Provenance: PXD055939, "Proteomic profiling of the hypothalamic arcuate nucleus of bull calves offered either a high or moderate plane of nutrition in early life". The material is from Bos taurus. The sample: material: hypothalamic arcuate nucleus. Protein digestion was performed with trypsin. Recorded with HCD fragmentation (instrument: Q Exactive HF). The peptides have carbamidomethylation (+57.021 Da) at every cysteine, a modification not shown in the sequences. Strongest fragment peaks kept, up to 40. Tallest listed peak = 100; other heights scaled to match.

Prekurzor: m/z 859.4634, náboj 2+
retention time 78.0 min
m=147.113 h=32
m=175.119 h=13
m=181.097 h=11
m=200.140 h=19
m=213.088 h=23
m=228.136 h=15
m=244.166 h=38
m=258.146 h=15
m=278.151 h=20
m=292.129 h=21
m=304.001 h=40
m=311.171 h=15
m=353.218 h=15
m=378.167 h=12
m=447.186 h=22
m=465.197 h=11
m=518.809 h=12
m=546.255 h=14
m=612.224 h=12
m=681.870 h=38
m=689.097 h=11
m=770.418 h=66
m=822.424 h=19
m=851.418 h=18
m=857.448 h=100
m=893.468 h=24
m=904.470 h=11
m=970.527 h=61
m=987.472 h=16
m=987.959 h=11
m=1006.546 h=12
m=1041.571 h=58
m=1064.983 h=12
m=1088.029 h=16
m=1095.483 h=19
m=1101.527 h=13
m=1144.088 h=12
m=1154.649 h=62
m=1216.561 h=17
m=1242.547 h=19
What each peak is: 175.119: y1 +R; 770.418: y7; 857.448: y8 +S; 970.527: y9 +L; 1041.571: y10 +A; 1154.649: y11 +L; 378.167: b3 +VYD; 465.197: b4 +S; 447.186: b4-H2O; 546.255: b5-H2O; 200.140: VQ-CO internal; 228.136: VQ internal
Best hit: VYDSVLALSPEVQAAR - 99%
Modifications: none; Molecular formula: C76H124N20O25; Error: +4.4 ppm; Intensity explained: 47%; Bond coverage: 8 of 15; Species: Bos taurus; Observed mass: 1716.912 Da; Order not fixed by the main ion series: V1-D3, P10-A15